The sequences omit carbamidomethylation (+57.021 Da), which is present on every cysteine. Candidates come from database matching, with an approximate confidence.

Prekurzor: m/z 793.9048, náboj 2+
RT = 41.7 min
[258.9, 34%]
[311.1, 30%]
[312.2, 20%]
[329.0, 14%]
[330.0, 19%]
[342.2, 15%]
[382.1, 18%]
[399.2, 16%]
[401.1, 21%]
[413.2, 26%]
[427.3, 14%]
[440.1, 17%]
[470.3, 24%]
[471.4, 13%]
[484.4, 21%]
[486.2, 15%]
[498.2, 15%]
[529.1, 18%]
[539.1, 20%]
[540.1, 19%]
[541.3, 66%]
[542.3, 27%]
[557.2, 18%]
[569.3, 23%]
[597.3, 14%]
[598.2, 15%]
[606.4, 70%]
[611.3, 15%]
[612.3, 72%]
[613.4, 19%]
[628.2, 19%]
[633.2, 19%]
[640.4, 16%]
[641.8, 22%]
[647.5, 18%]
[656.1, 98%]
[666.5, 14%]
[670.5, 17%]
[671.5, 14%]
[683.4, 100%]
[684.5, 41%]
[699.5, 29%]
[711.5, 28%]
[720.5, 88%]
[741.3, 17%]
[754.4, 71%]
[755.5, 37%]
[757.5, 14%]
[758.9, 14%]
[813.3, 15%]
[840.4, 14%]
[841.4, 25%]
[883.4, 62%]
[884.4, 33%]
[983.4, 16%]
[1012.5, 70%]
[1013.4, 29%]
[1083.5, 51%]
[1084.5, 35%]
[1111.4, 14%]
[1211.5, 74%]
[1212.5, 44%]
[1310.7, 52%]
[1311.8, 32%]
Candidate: AKKAAAAAAEEAQVEE
Probability: 99%
Modifications: none
Chemical formula: C66H111N19O26
Calculated monoisotopic mass: 1585.7948 Da
Precursor error: +0.2 ppm
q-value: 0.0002
Protein: Small ribosomal subunit protein uS2A (rps001, Q9Y7L8)
Measured neutral mass: 1585.795 Da
Stretches of unproven order: A1-A4
Assignments: 683.4 [b(8)], 720.5 [b(15) 2+], 1211.5 [b(13)], 612.3 [b(7)], 754.4 [b(9)], 606.4 [b(13) 2+], 1012.5 [b(11)], 541.3 [b(6)], 883.4 [b(10)], 1310.7 [b(14)], 1083.5 [b(12)], 1212.5 [b(13) iso1], 684.5 [b(8) iso1], 755.5 [b(9) iso1], 1084.5 [b(12) iso1], 884.4 [b(10) iso1], 1311.8 [b(14) iso1], 311.1 [b(3)-NH3], 1013.4 [b(11) iso1], 542.3 [b(6) iso1], 470.3 [b(5)], 613.4 [b(7) iso1], 557.2 [y(5)-H2O], 382.1 [b(4)-NH3], 399.2 [b(4)], 486.2 [y(4)-H2O], 342.2 [b(8) 2+]

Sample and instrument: Sample from Schizosaccharomyces pombe OY26. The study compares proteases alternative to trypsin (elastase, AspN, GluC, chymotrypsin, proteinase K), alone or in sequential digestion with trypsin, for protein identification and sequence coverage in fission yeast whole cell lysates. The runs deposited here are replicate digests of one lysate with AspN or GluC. Sample details: strain: oy26; material: whole cell lysate; extract: in-gel digest with GluC. Peptides were produced with Glu-C as the protease. The mass spectrometer used was LTQ Orbitrap Elite, with CID as the fragmentation method. Fragment masses are of low resolution, good to about 0.5 m/z.